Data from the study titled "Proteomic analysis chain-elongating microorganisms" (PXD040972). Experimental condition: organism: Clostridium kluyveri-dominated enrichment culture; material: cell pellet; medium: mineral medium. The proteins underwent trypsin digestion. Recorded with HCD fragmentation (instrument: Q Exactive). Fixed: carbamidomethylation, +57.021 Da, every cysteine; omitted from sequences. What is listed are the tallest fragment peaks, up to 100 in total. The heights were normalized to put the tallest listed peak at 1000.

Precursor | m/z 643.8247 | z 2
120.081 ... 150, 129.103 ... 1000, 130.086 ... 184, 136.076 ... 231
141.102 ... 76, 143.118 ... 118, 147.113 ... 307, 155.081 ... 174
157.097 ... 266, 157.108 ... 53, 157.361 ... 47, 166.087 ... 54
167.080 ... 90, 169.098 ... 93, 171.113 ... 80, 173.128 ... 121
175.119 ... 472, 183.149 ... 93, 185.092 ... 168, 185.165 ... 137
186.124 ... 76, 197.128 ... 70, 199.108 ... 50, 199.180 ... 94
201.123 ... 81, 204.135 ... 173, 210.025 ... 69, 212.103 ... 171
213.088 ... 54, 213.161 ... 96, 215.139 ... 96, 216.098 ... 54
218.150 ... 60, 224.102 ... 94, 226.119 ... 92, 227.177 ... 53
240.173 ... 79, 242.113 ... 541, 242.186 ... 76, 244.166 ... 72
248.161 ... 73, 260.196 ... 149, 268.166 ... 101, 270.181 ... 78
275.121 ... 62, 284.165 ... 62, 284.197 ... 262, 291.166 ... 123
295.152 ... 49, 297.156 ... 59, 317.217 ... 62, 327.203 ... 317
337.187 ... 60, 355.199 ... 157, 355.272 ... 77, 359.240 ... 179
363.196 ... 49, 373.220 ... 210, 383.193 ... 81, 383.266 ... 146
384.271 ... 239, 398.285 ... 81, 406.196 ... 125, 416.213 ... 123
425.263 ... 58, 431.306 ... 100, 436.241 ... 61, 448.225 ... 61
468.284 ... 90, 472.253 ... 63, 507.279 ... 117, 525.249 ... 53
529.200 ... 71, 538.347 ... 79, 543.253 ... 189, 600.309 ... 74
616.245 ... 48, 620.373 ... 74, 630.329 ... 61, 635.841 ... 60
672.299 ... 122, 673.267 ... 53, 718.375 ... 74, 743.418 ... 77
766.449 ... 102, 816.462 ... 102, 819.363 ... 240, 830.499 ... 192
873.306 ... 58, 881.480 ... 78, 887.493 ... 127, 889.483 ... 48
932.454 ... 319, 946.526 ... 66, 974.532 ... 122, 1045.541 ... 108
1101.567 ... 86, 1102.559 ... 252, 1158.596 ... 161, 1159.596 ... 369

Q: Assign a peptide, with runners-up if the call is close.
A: SPGIIFEHDSGK (0.99)

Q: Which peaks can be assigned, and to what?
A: y1-H2O = 129.103 | b3 = 242.113 | y8 = 932.454 | a4 = 327.203 | y1 = 147.113 | a2 = 157.097 | GII internal = 284.197 | y10 = 1102.559 | y7 = 819.363 | y5 = 543.253 | y1-NH3 = 130.086 | y2 = 204.135 | b2 = 185.092 | b4 = 355.199 | immonium F = 120.081 | y4 = 406.196 | y3 = 291.166 | y6 = 672.299 | y9 = 1045.541 | PGI internal = 268.166 | b3-H2O = 224.102 | b2-H2O = 167.080 | b5 = 468.284 | y2-H2O = 186.124 | y11++ = 600.309 | b4-H2O = 337.187 | y5-H2O = 525.249

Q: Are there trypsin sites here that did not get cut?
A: No, none.

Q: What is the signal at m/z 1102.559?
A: What appears at m/z 1102.559 is y10, namely the last 10 residues (GIIFEHDSGK), charge 1+.

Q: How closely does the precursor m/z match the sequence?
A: theoretical_mz=643.8224; error=+3.6 ppm.

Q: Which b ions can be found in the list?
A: b2, b3, b4 and b5.